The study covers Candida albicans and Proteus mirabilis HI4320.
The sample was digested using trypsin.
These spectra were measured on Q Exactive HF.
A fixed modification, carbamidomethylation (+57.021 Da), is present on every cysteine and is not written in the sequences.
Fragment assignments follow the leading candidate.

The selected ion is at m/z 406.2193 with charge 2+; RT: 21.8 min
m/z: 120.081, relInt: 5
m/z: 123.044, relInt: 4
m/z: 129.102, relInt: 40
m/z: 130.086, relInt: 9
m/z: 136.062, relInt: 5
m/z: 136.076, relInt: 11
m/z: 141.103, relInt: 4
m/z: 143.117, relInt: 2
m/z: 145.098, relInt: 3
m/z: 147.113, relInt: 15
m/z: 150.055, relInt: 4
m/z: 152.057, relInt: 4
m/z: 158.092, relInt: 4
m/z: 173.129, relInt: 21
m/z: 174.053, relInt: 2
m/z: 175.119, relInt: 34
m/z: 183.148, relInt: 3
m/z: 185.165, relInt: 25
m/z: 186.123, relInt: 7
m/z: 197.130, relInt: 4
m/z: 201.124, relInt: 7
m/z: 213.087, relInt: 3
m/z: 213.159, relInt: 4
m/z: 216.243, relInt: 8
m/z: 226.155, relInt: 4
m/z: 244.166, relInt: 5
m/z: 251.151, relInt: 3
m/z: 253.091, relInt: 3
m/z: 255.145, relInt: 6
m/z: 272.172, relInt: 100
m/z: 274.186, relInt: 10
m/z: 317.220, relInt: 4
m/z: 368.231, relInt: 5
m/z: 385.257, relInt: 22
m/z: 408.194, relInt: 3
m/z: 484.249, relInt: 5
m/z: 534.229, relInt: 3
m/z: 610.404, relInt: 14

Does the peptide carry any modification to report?
No, there is none to report.

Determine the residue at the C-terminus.
Arginine, i.e. R.

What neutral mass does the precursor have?
Applying (m/z − 1.00728) × 2 yields 810.424 Da.

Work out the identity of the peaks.
175.119 [y1 +R]; 272.172 [y2 +P]; 484.249 [y4 +PD]; 213.159 [b2 +IV]; 158.092 [y1-NH3]; 255.145 [y2-NH3]; 185.165 [a2]; 213.087 [internal DP]

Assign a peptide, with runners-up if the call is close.
IVDPDPR, strong

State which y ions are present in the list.
y1, y2 and y4.